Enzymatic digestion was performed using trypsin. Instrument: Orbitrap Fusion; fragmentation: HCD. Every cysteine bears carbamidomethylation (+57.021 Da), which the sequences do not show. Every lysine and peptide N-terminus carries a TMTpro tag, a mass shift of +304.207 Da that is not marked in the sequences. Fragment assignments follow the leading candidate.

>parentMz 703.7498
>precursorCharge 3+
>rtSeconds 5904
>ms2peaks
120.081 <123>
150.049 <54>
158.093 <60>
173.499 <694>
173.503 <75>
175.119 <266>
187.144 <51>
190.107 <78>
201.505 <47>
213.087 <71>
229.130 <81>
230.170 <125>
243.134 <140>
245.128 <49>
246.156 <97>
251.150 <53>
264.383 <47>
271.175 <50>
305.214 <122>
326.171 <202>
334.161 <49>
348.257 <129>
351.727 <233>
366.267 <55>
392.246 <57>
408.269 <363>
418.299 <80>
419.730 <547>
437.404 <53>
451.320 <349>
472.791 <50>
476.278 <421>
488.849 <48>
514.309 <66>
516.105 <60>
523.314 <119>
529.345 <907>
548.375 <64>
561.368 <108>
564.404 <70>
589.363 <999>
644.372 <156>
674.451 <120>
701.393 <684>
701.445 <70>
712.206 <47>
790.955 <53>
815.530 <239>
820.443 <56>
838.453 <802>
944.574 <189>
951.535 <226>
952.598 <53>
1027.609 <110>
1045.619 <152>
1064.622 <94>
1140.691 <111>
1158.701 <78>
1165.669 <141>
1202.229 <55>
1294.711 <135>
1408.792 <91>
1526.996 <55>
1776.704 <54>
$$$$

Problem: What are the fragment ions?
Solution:
175.119	y1
246.156	y2
529.345	y5
644.372	y6
701.393	y7
838.453	y8
419.730	y8++
951.535	y9
1064.622	y10
1165.669	y11
1294.711	y12
476.278	b2
589.363	b3
815.530	b5
944.574	b6
1045.619	b7
1158.701	b8
790.955	b12++
158.093	y1-NH3
229.130	y2-NH3
820.443	y8-H2O
1027.609	b7-H2O
1140.691	b8-H2O
561.368	a3
243.134	internal LE
251.150	internal LH
305.214	tag ion

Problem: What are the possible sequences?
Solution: GNLLLETLLHGDGLIAR - 0.99